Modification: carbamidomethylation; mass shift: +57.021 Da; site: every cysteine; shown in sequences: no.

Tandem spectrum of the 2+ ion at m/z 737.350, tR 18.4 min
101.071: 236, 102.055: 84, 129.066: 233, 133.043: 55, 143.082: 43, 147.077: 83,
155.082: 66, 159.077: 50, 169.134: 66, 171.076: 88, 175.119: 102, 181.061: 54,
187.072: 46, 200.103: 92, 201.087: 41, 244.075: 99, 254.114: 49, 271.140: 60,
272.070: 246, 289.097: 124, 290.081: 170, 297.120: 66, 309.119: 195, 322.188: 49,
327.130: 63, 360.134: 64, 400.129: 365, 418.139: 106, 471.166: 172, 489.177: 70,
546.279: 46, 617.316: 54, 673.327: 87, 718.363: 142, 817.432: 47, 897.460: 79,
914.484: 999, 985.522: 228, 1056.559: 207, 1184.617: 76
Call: ECQAAPVTASHFR - confident, 99%
Mods: only the fixed ones
Formula: C62H96N20O20S
Calculated monoisotopic mass: 1472.6830 Da
Species: Equus caballus
Observed mass: 1472.685 Da
Assignments: y8 (914.48) | b3-H2O (400.13) | b2-H2O (272.07) | Imm-Q (101.07) | y9 (985.52) | y10 (1056.56) | b4-H2O (471.17) | b2 (290.08) | y6 (718.36) | internal CQ (289.10) | b3 (418.14) | y1 (175.12) | internal QA (200.10) | a1 (102.06) | y8-NH3 (897.46) | y11 (1184.62) | b4 (489.18) | internal CQA (360.13) | internal QAA (271.14) | Imm-C(cam) (133.04) | y5 (617.32) | internal AS (159.08) | y2 (322.19) | y7 (817.43) | y4 (546.28) | internal AA (143.08)

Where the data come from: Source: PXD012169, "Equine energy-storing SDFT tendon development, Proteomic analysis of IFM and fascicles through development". The sample analysed here came from Equus caballus. Sample conditions: material: superficial digital flexor tendon fascicles; time: 1-2 years. The proteins had been digested by trypsin. The mass spectrometer used for acquisition was Q Exactive.